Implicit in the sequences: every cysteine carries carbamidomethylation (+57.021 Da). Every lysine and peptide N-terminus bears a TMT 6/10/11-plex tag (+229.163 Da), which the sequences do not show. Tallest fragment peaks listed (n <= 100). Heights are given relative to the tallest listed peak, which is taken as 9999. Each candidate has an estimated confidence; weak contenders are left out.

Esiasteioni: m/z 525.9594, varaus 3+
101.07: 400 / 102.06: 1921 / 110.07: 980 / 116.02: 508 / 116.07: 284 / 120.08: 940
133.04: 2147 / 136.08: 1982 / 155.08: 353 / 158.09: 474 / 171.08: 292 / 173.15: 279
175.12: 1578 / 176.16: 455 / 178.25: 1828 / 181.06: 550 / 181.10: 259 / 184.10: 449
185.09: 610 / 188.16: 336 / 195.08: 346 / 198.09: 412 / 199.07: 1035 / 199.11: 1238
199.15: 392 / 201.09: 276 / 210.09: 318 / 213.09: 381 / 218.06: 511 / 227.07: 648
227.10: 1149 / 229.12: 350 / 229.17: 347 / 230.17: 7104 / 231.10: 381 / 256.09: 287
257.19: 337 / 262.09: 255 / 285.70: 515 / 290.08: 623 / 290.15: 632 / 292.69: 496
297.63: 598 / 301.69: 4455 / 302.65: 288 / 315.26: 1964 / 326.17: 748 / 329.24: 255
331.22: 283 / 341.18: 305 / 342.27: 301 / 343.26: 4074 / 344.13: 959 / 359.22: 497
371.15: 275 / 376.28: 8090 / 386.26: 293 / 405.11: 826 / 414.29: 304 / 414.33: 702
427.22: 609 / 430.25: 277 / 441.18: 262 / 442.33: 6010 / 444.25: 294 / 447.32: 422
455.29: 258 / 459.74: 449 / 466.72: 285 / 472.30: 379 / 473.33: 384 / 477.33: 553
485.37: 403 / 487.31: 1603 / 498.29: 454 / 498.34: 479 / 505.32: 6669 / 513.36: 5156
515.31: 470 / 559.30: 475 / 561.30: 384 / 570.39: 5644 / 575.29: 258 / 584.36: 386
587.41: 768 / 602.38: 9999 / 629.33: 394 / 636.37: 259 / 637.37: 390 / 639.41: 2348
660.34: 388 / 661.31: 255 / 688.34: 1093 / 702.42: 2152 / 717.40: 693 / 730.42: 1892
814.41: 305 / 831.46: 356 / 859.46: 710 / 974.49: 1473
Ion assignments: {"immonium E": 102.06, "immonium C(cam)": 133.04, "internal DP-CO": 185.09, "internal PE-CO": 199.11, "internal DP": 213.09, "internal GC": 218.06, "internal PE": 227.10, "cleaved tag": 230.17, "internal CE-CO": 262.09, "internal CE": 290.08, "y(3)-H2O++": 292.69, "y(3)++": 301.69, "a(1)": 315.26, "b(1)": 343.26, "y(1)": 376.28, "internal CED": 405.11, "a(2)": 414.33, "b(2)": 442.33, "a(3)": 485.37, "y(2)-H2O": 487.31, "y(2)": 505.32, "b(3)": 513.36, "b(4)": 570.39, "y(3)-H2O": 584.36, "y(3)": 602.38, "a(5)": 702.42, "y(4)": 717.40, "b(5)": 730.42, "a(6)": 831.46, "b(6)": 859.46, "b(7)": 974.49}
Shortlist: {"IVAGCEDPEK": "very high"}
Matched intensity: 69%
Protein match: CO dehydrogenase/acetyl-CoA synthase delta subunit, TIM barrel (Dhaf_2793, B8FX98)
Protein positions: 133-142
Precursor neutral mass: 1574.856 Da
Termini: one end was not made by the enzyme
Residues whose order the peaks leave open: none

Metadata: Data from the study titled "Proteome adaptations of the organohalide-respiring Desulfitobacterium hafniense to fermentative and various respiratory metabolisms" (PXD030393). The analysed material came from Desulfitobacterium hafniense DCB-2. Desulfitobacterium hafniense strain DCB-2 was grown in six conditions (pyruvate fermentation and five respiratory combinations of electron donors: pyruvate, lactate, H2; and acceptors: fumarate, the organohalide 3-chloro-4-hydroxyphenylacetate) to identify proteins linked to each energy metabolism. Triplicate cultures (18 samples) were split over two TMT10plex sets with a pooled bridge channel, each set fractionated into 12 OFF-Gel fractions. The protease here was trypsin. Spectra from Orbitrap Fusion Lumos, fragmentation method HCD.